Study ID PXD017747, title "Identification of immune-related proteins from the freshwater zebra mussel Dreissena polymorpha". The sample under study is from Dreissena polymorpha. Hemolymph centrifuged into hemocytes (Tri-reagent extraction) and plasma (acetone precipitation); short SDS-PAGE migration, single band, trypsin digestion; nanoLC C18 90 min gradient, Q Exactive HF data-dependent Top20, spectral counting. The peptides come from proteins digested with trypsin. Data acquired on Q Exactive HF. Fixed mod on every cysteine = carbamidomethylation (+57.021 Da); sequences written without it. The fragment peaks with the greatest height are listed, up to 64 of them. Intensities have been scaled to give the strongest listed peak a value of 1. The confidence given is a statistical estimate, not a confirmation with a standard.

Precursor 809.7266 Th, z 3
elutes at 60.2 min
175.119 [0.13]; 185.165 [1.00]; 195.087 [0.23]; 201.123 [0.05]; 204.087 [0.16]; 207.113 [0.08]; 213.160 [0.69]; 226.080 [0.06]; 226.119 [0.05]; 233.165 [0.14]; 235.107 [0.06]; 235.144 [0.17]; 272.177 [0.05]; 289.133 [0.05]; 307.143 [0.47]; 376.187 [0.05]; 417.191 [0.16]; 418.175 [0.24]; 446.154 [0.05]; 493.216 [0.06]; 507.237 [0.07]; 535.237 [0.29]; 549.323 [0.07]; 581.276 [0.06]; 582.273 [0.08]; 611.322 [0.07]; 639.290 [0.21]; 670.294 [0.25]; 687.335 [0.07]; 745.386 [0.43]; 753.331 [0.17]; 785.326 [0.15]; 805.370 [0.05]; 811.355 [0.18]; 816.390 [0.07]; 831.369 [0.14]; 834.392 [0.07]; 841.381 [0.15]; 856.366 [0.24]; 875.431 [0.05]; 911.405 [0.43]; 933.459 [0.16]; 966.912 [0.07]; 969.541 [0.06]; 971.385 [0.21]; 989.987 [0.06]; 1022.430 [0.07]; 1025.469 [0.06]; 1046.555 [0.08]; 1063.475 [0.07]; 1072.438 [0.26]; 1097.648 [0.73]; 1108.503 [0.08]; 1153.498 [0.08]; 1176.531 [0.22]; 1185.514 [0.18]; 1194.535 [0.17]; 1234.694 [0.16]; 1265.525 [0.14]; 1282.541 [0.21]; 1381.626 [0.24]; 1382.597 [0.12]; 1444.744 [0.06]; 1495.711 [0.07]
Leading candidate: VLFSADGDKLVENQTGNGFQCK [99%]
Modifications: only the fixed ones
Bonds covered: 11 of 21
Protein: Cytosolic fatty-acid binding proteins domain-containing protein (DPMN_011595, A0A9D4N6F4)
Residues: 87-108
Taxon: Dreissena polymorpha
Precursor neutral mass: 2426.158 Da
Annotation:
y2: 307.143
y4: 582.273
y5: 639.290
y6: 753.331
y8: 911.405
y10: 1153.498
y11: 1282.541
y12: 1381.626
b2: 213.160
b8: 805.370
b9: 933.459
b10: 1046.555
y2-H2O: 289.133
y3-H2O: 417.191
y3-NH3: 418.175
y9-NH3: 1022.430
y11-NH3: 1265.525
y19-H2O²⁺: 1025.469
a2: 185.165
int FS-CO: 207.113
int FS: 235.107